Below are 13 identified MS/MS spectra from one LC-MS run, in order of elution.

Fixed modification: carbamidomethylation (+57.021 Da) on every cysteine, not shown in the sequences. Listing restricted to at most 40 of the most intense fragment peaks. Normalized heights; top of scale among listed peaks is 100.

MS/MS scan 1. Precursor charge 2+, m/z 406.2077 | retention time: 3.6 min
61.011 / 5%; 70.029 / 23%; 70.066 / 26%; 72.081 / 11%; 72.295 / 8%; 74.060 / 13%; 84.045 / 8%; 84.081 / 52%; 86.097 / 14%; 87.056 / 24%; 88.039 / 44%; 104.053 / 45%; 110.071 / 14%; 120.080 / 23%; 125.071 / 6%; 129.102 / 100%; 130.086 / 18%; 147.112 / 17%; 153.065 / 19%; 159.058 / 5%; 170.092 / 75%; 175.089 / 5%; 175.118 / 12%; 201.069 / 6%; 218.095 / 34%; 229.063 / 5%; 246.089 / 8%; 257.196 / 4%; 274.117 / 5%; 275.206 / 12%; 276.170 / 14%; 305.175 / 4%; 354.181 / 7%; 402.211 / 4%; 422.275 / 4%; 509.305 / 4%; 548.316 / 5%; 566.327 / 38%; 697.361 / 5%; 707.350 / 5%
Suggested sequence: NMGSFKK
Assignment confidence: secure, 99%
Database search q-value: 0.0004
Species: Nitrospira moscoviensis
Annotated peaks: 84.081 = immonium K-NH3, 87.056 = a1, 104.053 = immonium M, 120.080 = immonium F, 129.102 = y1-H2O, 130.086 = y1-NH3, 147.112 = y1, 218.095 = a2, 229.063 = b2-NH3, 246.089 = b2, 257.196 = y2-H2O, 275.206 = y2, 422.275 = y3, 509.305 = y4, 548.316 = y5-H2O, 566.327 = y5, 697.361 = y6

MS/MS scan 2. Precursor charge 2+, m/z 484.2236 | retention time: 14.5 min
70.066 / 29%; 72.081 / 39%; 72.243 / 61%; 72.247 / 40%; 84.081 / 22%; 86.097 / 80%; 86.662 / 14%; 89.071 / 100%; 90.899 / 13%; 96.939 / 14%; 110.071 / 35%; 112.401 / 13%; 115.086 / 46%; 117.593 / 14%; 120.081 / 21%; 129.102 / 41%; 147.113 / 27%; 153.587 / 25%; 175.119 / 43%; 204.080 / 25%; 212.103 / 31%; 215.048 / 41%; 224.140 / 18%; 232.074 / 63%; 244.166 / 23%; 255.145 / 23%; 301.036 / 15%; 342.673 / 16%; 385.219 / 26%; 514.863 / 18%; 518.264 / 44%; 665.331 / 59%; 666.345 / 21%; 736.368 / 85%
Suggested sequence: ACAFSNAAR
Assignment confidence: secure, 99%
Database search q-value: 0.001
Species: Nitrospira moscoviensis
Annotated peaks: 120.081 = immonium F, 175.119 = y1, 204.080 = a2, 232.074 = b2, 518.264 = y5, 665.331 = y6, 736.368 = y7

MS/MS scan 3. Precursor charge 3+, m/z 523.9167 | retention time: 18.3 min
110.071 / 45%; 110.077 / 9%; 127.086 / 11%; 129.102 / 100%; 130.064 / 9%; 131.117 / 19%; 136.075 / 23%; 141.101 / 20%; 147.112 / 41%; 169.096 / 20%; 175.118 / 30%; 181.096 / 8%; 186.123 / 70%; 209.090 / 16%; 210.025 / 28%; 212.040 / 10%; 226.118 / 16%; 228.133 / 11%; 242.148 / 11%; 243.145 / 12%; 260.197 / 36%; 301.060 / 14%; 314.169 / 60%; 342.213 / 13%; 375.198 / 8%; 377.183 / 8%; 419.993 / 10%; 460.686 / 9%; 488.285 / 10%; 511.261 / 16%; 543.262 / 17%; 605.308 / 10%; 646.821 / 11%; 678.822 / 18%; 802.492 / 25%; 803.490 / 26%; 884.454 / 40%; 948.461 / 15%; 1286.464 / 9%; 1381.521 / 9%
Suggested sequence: NVAEAHGGM(+15.99)AQLAER
Assignment confidence: probable, 90%
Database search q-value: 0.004
Species: Nitrospira moscoviensis
Annotated peaks: 110.071 = immonium H, 175.118 = y1, 186.123 = a2, 314.169 = internal-LAE, 375.198 = y3, 488.285 = y4, 511.261 = y10-CH4SO 2+, 543.262 = y10 2+, 646.821 = y13-CH4SO 2+, 678.822 = y13 2+, 884.454 = y9-CH4SO, 948.461 = y9

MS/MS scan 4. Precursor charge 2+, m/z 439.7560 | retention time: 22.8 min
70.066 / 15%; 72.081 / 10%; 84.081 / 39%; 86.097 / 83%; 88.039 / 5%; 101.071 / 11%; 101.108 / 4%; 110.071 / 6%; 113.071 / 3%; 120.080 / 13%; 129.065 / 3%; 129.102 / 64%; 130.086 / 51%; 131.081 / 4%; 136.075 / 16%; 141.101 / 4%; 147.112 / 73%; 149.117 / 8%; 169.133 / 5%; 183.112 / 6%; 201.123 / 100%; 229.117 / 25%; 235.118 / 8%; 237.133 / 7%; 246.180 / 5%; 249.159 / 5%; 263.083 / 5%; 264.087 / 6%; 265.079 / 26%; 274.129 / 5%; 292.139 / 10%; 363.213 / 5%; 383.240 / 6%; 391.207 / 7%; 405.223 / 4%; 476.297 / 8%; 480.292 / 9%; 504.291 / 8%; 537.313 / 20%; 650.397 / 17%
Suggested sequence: DLLGPHVK
Assignment confidence: secure, 99%
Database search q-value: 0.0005
Species: Nitrospira moscoviensis
Annotated peaks: 70.066 = immonium P, 72.081 = immonium V, 84.081 = immonium K-NH3, 86.097 = immonium L/I, 88.039 = a1, 101.108 = immonium K, 110.071 = immonium H, 129.102 = y1-H2O, 130.086 = y1-NH3, 147.112 = y1, 201.123 = a2, 229.117 = b2, 235.118 = internal-PH, 237.133 = internal-HV, 246.180 = y2, 292.139 = internal-GPH, 383.240 = y3, 391.207 = internal-GPHV, 405.223 = internal-LGPH, 480.292 = y4, 537.313 = y5, 650.397 = y6

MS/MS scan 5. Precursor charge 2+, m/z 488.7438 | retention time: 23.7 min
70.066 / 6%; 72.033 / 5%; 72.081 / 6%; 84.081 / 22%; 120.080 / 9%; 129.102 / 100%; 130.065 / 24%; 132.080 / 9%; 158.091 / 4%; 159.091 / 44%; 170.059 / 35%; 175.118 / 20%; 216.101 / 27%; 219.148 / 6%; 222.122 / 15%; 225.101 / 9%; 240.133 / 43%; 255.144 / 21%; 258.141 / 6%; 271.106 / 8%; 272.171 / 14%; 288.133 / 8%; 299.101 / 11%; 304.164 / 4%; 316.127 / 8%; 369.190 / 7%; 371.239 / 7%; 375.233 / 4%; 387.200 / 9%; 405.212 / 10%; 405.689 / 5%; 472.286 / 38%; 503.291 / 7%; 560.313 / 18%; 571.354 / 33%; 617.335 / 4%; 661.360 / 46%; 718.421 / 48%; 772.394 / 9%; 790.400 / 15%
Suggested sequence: WETGGATVR
Assignment confidence: secure, 99%
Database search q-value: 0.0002
Species: Nitrospira moscoviensis
Annotated peaks: 72.081 = immonium V, 158.091 = y1-NH3, 159.091 = immonium W, 175.118 = y1, 288.133 = a2, 316.127 = b2, 375.233 = y3, 503.291 = y5, 560.313 = y6, 661.360 = y7, 772.394 = y8-H2O, 790.400 = y8
Another precursor seems to contribute: EKFVTVPR/2 at m/z 488.28, with 272.171 = y2, 371.239 = y3, 405.212 = b3, 472.286 = y4, 571.354 = y5, 718.421 = y6

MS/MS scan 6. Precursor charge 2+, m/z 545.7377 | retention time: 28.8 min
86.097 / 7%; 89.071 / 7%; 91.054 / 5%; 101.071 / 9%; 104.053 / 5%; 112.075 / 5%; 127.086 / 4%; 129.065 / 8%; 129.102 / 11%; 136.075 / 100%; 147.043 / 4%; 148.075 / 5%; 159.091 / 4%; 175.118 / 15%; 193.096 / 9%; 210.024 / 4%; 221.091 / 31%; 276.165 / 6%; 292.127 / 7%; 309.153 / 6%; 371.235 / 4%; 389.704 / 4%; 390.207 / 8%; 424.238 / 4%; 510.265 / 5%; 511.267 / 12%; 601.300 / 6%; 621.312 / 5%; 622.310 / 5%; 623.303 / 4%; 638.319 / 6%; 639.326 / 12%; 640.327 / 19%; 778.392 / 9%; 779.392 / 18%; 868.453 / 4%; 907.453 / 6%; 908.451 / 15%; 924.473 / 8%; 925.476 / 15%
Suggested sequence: MGDWPNQSR
Assignment confidence: probable, 90%
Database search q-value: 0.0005
Species: Nitrospira moscoviensis
Annotated peaks: 101.071 = immonium Q, 104.053 = immonium M, 159.091 = immonium W, 175.118 = y1, 390.207 = y3, 601.300 = y5

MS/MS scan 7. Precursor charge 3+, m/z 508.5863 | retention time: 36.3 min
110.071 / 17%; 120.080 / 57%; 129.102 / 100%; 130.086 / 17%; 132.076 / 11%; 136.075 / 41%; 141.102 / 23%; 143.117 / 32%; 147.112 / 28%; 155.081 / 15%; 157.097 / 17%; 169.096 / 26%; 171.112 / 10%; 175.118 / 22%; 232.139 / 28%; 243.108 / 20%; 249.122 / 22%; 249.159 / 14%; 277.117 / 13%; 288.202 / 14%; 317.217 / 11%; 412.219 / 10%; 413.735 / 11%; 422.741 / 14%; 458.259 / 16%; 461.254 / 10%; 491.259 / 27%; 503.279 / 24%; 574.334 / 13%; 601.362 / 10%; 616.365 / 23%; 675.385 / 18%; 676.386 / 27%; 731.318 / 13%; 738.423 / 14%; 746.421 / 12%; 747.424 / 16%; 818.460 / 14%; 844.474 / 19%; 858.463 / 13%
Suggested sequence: FEAVSDHHLAEIR
Assignment confidence: probable, 90%
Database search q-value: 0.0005
Species: Nitrospira moscoviensis
Annotated peaks: 110.071 = immonium H, 120.080 = immonium F, 175.118 = y1, 249.122 = a2, 277.117 = b2, 288.202 = y2, 601.362 = y5, 738.423 = y6, 858.463 = y7-NH3

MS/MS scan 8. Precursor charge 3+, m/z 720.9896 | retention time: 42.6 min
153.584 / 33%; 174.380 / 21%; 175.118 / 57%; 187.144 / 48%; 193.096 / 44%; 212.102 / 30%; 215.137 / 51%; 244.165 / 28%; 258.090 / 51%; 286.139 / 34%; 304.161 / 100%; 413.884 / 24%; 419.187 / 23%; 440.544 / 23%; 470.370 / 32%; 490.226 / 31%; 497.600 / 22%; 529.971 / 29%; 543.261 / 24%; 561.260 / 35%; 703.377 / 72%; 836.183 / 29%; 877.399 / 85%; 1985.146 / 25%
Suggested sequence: TLAPCPSSPNCVSTQAADER
Assignment confidence: probable, 90%
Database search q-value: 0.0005
Species: Nitrospira moscoviensis
Annotated peaks: 175.118 = y1, 187.144 = a2, 212.102 = internal-PN, 215.137 = b2, 258.090 = internal-PC, 304.161 = y2, 419.187 = y3, 490.226 = y4, 543.261 = b5, 561.260 = y5, 877.399 = y8

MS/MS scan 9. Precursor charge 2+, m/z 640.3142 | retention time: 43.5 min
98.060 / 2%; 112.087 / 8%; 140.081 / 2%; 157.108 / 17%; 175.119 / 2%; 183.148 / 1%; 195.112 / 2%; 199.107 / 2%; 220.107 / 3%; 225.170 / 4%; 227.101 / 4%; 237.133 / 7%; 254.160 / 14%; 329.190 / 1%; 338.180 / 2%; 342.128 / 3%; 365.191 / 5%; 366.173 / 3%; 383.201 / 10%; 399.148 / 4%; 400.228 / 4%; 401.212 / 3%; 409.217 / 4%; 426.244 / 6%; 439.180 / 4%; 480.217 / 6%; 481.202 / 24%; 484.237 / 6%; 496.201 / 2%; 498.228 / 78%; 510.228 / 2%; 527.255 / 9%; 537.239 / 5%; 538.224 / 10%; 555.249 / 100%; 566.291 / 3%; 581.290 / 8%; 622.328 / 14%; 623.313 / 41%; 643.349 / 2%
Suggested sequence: SDSFTVTNVPGR
Assignment confidence: probable, 90%
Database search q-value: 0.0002
Species: Nitrospira moscoviensis
Annotated peaks: 112.087 = immonium R-NH3, 157.108 = y1-H2O, 175.119 = y1, 329.190 = y3, 538.224 = b5, 643.349 = y6

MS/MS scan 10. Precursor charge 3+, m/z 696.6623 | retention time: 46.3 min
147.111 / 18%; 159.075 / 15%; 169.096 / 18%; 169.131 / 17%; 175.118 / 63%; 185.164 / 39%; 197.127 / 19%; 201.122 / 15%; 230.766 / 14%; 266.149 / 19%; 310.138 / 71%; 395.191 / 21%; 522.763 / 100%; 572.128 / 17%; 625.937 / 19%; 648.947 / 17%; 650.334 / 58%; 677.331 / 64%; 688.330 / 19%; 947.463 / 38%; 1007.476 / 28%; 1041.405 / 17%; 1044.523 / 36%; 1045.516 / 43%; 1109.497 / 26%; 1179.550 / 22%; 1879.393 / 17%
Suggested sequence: ASGFDSGLPPDPPAEPGPSHR
Assignment confidence: probable, 90%
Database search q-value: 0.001
Species: Nitrospira moscoviensis
Annotated peaks: 159.075 = b2, 169.096 = internal-PA, 175.118 = y1, 266.149 = internal-PPA, 310.138 = internal-PPD, 395.191 = internal-PPAE, 522.763 = y10 2+, 650.334 = y6, 677.331 = y13 2+, 947.463 = y9, 1044.523 = y10

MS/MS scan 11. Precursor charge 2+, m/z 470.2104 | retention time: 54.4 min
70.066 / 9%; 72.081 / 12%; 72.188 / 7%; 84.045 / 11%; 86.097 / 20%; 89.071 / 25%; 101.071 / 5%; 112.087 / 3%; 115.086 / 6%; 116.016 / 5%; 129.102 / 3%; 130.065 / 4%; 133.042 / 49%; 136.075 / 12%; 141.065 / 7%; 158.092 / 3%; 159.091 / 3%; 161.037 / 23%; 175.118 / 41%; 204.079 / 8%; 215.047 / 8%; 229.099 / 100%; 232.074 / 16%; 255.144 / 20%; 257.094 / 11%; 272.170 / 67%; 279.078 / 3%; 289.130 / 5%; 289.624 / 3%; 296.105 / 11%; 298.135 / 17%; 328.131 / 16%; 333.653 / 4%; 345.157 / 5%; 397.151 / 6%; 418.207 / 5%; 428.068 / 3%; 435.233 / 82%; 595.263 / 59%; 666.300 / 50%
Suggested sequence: CIACYPR
Assignment confidence: secure, 99%
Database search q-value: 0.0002
Annotated peaks: 70.066 = immonium P, 86.097 = immonium L/I, 112.087 = immonium R-NH3, 133.042 = a1, 136.075 = immonium Y, 158.092 = y1-NH3, 175.118 = y1, 204.079 = internal-AC-CO, 232.074 = internal-AC, 255.144 = y2-NH3, 272.170 = y2, 289.624 = y4-NH3 2+, 298.135 = y4 2+, 333.653 = y5 2+, 345.157 = b3, 418.207 = y3-NH3, 435.233 = y3, 595.263 = y4, 666.300 = y5

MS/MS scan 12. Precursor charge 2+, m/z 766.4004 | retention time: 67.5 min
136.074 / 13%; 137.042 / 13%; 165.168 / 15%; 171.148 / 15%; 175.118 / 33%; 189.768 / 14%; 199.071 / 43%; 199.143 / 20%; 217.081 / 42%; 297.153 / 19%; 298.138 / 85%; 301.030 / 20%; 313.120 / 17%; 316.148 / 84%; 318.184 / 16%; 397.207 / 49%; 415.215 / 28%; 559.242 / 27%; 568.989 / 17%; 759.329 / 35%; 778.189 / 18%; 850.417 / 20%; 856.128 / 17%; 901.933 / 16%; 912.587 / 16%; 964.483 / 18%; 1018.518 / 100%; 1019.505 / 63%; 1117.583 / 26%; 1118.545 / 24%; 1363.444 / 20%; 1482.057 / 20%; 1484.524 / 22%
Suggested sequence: ESVVVPAGAFDEAIK
Assignment confidence: probable, 90%
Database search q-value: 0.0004
Species: Nitrospira moscoviensis
Annotated peaks: 171.148 = internal-VV-CO, 199.071 = b2-H2O, 199.143 = internal-VV, 217.081 = b2, 297.153 = internal-PAGA, 298.138 = b3-H2O, 316.148 = b3, 397.207 = y7 2+, 415.215 = b4, 850.417 = y8, 1018.518 = y10, 1117.583 = y11

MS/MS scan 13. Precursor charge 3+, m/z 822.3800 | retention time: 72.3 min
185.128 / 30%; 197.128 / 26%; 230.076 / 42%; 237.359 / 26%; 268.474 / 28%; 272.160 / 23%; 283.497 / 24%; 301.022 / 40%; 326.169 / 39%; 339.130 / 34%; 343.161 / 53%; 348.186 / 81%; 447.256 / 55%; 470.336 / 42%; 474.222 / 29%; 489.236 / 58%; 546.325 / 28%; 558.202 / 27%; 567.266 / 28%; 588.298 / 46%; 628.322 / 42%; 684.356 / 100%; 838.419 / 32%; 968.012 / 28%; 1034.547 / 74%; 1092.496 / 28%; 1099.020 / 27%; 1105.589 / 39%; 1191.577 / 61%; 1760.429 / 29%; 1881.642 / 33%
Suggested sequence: LASSDPLPDGSCCAPVEYVVSNK
Assignment confidence: probable, 90%
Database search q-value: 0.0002
Species: Nitrospira moscoviensis
Annotated peaks: 185.128 = b2, 272.160 = b3, 326.169 = internal-DPL, 348.186 = y3, 447.256 = y4, 474.222 = b5, 489.236 = internal-PVEY, 546.325 = y5, 588.298 = internal-PVEYV, 684.356 = b7, 1034.547 = y9, 1105.589 = y10

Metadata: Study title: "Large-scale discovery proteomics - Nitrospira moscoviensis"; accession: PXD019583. The specimen is from Nitrospira moscoviensis. The sample: run type: fraction series; strain: M-1; genome: NZ_CP011801.1; material: cells; medium: NOB mineral salts medium with nitrite; setting: membrane bioreactor, steady state; extract: soluble protein fraction, high pH reversed-phase fractionated; fraction: high pH fraction 3. Protease for the digest: trypsin. The data come from Q Exactive.